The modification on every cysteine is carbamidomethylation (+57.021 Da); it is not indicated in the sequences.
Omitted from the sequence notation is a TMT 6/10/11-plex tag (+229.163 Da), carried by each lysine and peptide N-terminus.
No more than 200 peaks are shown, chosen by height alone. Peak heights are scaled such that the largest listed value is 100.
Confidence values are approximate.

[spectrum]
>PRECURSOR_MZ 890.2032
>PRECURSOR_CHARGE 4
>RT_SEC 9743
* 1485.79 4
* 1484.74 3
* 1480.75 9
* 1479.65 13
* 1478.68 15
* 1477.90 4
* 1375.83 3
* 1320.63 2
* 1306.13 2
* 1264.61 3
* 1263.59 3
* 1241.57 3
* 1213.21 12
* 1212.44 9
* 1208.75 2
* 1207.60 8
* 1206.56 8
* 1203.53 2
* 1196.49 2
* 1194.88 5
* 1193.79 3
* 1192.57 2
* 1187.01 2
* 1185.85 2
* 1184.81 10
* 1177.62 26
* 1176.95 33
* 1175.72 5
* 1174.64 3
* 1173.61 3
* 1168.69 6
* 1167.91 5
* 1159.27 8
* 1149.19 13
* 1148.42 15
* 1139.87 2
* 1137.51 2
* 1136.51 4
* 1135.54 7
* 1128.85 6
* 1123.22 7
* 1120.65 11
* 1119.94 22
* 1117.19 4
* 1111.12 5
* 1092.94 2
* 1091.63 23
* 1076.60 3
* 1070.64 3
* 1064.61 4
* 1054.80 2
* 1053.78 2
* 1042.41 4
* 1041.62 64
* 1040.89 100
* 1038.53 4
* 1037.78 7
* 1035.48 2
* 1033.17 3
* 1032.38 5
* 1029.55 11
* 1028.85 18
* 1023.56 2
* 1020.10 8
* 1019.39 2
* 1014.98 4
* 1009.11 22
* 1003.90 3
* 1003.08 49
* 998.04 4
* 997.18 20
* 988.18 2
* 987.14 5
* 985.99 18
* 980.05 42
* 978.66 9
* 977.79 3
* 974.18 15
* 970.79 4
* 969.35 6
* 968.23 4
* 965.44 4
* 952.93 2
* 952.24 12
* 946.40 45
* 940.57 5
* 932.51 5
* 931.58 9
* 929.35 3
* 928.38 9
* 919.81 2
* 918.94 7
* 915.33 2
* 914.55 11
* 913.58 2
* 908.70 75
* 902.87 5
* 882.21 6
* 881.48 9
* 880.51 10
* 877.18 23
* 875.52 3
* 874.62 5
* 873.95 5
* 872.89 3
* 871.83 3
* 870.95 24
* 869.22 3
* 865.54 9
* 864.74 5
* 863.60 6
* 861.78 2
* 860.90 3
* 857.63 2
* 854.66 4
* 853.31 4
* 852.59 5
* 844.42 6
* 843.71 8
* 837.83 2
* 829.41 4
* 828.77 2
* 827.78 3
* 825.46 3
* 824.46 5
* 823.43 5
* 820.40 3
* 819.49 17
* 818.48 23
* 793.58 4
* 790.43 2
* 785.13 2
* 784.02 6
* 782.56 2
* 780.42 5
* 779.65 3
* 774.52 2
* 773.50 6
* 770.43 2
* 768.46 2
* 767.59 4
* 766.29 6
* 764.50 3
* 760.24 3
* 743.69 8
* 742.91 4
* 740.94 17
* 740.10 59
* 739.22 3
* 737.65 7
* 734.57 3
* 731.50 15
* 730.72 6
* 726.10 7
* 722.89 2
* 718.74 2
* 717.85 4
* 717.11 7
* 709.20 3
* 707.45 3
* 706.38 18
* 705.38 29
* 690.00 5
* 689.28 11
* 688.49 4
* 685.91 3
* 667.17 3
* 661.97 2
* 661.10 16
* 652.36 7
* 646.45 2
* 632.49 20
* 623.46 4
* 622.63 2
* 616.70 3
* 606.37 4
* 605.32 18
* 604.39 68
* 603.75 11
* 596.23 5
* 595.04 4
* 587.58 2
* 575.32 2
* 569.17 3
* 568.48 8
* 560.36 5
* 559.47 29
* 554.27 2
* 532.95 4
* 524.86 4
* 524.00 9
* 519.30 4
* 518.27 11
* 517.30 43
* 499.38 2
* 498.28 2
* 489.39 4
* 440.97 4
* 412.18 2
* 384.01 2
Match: FGAM[Oxidation]GGGGPSAAGGGTPQPTATPTLNQLLTSPSSAR
P(correct): 90%
Modified residues: oxidation on M4
Chemical formula: C148[13C]4H246N43[15N]O52S
Mass error: +1.5 ppm
Intensity explained: 35%
Cleavages seen: 17 of 35
Protein match: AT-rich interactive domain-containing protein 1A (ARID1A, O14497)
Residues: 271-306
Neutral mass: 3556.784 Da
Residues whose order the peaks leave open: F1-M4, P9-S10, G15-T16, P17-Q18, P19-T22, P23-L25, N26-Q27, P32-R36
Peak assignments:
517.30 y_5
518.27 y_5 iso1
604.39 y_6
605.32 y_6 iso1
652.36 b_4
705.38 y_7
740.10 b_16^2+
818.48 y_8
823.43 b_7
880.51 b_8
914.55 y_9-17
928.38 y_18^2+
931.58 y_9
932.51 y_9 iso1
1040.89 y_20^2+
1041.62 y_10-18
1064.61 b_10
1119.94 y_22^2+
1135.54 b_11
1136.51 b_11 iso1
1148.42 y_23^2+
1173.61 y_11
1174.64 y_11 iso1
1176.95 y_24^2+
1206.56 b_12
1212.44 y_25^2+
1263.59 b_13
1264.61 b_13 iso1
1320.63 b_14
1478.68 b_16
1479.65 b_16 iso1
1484.74 y_14
1485.79 y_14 iso1

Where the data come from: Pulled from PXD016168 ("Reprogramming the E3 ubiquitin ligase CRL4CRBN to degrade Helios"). Origin (species): Homo sapiens. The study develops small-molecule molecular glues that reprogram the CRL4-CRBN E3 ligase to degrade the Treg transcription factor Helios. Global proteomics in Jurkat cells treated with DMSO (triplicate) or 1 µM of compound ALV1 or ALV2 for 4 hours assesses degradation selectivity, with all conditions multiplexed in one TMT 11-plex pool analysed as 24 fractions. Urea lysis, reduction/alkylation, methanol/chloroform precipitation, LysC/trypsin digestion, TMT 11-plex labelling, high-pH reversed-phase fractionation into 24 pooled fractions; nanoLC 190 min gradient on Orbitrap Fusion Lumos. Sample details: run type: fraction series; strain: Jurkat; material: cells; health: T-cell acute lymphoblastic leukemia cell line; time: 4 hours; tmt channels: vehicle (DMSO) x3, ALV1 1 µM, ALV2 1 µM; fraction: 7. Digestion: trypsin. Instrument: Orbitrap Fusion Lumos, CID. MS2 resolution: low (0.5 m/z tolerance).